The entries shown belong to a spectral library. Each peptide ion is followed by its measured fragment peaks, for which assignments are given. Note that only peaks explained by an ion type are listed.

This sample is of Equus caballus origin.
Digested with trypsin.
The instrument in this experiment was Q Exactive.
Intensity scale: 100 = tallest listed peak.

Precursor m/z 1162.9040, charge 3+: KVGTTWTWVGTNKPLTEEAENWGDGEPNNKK
129.102 : 77 <y1-H2O>
147.113 : 6 <y1>
159.092 : 13 <imm W>
228.171 : 10 <b2>
243.145 : 15 <internal-NK>
275.207 : 16 <y2>
368.229 : 5 <b4-H2O>
454.240 : 17 <internal-PNNK>
487.288 : 10 <b5>
600.346 : 92 <y5>
673.368 : 16 <b6>
774.413 : 23 <b7>
786.409 : 71 <y7>
901.436 : 5 <y8>
958.456 : 38 <y9>
960.488 : 18 <b8>
1014.466 : 38 <y18^2>
1041.543 : 10 <b9-H2O>
1050.541 : 10 <b19^2>
1059.561 : 43 <b9>
1087.179 : 14 <y29^3>
1115.061 : 15 <b20^2>
1120.207 : 19 <y30^3>
1144.533 : 20 <y10>
1156.896 : 28 <precursor-H2O^3>
1157.231 : 100 <precursor-NH3^3>
1172.085 : 16 <b21^2>
1214.570 : 37 <y22^2>
1217.633 : 12 <b11>
1258.580 : 22 <y11>
1264.104 : 12 <y23^2>
1264.608 : 25 <y23^2 isotope>
1331.682 : 5 <b12>
1332.678 : 7 <b12 isotope>
1342.635 : 10 <b24-NH3^2>
1351.144 : 30 <b24^2>
1357.142 : 14 <y24^2>
1387.627 : 9 <y12>
1407.667 : 13 <y25^2>
1435.666 : 13 <b26-NH3^2>
1444.181 : 28 <b26^2>
1458.659 : 14 <y13>
1459.768 : 10 <b13>
1460.763 : 14 <b13 isotope>
1500.711 : 11 <y26^2>
1551.225 : 11 <y27^2>
1587.703 : 11 <y14>
1630.266 : 6 <y29^2>
1630.761 : 15 <y29^2 isotope>
Chance of being right: 99%